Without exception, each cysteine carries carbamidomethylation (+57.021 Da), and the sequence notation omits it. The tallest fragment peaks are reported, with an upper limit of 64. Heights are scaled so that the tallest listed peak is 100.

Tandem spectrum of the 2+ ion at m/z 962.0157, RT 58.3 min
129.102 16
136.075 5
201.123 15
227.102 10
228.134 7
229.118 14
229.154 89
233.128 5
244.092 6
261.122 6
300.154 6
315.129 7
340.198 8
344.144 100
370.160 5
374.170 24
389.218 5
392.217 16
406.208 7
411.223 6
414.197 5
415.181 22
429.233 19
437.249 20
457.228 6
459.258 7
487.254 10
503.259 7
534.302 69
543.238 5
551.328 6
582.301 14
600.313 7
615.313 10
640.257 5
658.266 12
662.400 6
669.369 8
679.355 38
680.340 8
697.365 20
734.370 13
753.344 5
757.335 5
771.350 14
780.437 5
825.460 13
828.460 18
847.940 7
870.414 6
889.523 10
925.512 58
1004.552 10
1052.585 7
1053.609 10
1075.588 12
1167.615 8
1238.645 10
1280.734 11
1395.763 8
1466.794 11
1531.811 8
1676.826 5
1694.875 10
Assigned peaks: y2+ +PI = 229.154, y3+ +Y = 392.217, y7+ = 828.460, y8+ +P = 925.512, y9+ +K = 1053.609, y12+ +GAV = 1280.734, y13+ +D = 1395.763, y14+ +A = 1466.794, b2+ +ID = 229.118, b3+ +D = 344.144, b4+ +I = 457.228, b8+ = 771.350, b9+ +V = 870.414, b15+ = 1531.811, b16+ +Y = 1694.875, b16++ = 847.940, b8-H2O+ = 753.344, a2+ = 201.123, a4+ = 429.233, internal GAV = 228.134, internal YP-CO = 233.128, internal ADG = 244.092, internal YP = 261.122, internal DIA = 300.154, internal ADGA = 315.129, internal PNK = 340.198, internal KYP = 389.218, internal NKY = 406.208, internal DDIA = 415.181, internal PPNK = 437.249, internal PNKY = 503.259, internal PPPNK = 534.302, internal PPNKY = 600.313, internal PPPNKY = 697.365, imm(Y) = 136.075
Best match: IDDIADGAVKPPPNKYPI (99%)
Modifications: none; Share of listed intensity explained: 68%; Backbone bonds with an ion: 11 of 17; Protein's organism: Homo sapiens; Order not shown by the fragments: I1-D2, G7-A8, P12-K15, P17-I18

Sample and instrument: The sample is from Homo sapiens. Sample details: clinical group: histologically normal; time: fetal; material: liver; extract: basic reversed-phase peptide fractionation; method: basic reversed-phase fractionation, LTQ Orbitrap Elite; fraction: 18. Fragmented using HCD.